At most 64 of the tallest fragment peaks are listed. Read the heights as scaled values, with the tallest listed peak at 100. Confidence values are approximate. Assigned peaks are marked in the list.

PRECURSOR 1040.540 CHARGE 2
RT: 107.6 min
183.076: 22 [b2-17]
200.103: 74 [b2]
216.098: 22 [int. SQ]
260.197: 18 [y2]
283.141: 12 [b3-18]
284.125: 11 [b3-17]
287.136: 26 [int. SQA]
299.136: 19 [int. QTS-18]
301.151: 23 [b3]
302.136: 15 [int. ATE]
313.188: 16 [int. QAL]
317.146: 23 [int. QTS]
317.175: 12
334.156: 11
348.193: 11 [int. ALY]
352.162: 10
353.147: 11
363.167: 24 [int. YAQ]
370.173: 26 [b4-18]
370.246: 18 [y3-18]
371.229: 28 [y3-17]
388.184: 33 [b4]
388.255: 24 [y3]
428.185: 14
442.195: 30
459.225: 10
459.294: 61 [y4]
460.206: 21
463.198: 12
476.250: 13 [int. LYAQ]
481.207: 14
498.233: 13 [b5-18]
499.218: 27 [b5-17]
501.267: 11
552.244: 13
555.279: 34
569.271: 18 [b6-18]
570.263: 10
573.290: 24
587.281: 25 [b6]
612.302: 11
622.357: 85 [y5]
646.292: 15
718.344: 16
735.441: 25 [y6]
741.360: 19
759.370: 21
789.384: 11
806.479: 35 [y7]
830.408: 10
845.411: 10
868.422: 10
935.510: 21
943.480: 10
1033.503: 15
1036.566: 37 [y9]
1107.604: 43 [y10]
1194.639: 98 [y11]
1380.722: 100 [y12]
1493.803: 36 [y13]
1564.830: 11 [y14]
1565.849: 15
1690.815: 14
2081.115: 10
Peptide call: AQTSQALWSATEALYAQLK
Estimated confidence: 0.99
Modifications: none
Intensity explained: 71%
Cleavages seen: 15 of 18
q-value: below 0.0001
Protein match: MICOS complex subunit MIC60 (g.36587, A0A1B6FPY3)
Measured neutral mass: 2079.065 Da

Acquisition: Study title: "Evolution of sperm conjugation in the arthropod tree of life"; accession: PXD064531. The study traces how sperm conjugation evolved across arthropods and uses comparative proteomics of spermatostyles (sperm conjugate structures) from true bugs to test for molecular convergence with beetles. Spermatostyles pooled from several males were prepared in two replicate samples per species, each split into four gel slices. Experimental condition: organism: Cuerna striata; material: spermatostyles (pooled from several males); extract: SDS-PAGE gel slice, in-gel tryptic digest; fraction: gel slice 3. Proteins were proteolysed with trypsin. Source instrument: Orbitrap Fusion Lumos.